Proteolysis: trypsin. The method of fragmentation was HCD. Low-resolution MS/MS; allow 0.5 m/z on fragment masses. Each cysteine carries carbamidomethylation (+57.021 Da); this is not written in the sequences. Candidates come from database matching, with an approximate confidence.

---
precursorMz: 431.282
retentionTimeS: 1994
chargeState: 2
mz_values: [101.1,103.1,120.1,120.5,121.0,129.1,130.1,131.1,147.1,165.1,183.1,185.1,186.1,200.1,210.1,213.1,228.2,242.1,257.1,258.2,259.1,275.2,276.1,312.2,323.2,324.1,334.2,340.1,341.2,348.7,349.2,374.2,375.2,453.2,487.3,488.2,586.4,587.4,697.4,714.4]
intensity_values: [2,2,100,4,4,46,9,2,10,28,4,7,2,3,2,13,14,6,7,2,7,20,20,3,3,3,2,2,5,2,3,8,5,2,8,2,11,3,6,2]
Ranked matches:
* FQVLVKK (prob. 0.99)
Mods: none
Share of listed intensity explained: 37%
Bonds covered: 6 of 6
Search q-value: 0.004
Neutral mass: 860.549 Da
Peptide ends: one end was not made by the enzyme
Order taken from the database: none
Peak labels:
147.1	y1
275.2	y2
374.2	y3
487.3	y4
586.4	y5
714.4	y6
276.1	b2
375.2	b3
129.1	y1-H2O
257.1	y2-H2O
259.1	b2-NH3